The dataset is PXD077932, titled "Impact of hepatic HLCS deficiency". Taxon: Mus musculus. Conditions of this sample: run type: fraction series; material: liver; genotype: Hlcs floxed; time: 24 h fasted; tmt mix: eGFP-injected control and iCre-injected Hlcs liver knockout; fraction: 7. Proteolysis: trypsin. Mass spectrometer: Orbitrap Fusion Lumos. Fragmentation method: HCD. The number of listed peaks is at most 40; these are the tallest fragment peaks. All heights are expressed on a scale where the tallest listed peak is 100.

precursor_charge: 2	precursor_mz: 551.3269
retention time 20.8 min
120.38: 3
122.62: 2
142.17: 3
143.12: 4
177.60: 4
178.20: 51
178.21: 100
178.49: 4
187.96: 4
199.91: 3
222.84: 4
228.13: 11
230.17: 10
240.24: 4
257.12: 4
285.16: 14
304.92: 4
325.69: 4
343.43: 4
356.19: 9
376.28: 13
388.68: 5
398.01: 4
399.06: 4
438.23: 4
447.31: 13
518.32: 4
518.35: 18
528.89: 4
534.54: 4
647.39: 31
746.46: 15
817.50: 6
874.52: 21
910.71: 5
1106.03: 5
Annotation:
228.13 b2+
230.17 tag ion
257.12 int. QGA
285.16 b3+
356.19 b4+
376.28 y1+
438.23 b5-NH3+
447.31 y2+
518.35 y3+
647.39 y4+
746.46 y5+
817.50 y6+
874.52 y7+
First choice: VQGAVEAAK[TMT6plex] (confidence 99%)
PTMs: a TMT 6/10/11-plex tag on K9 | Calculated mass: 1100.6393 Da | Intensity explained: 42% | Bonds covered: 7 of 8 | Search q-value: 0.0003 | Species: Mus musculus | Precursor neutral mass: 1100.639 Da | Order not fixed by the main ion series: V1-Q2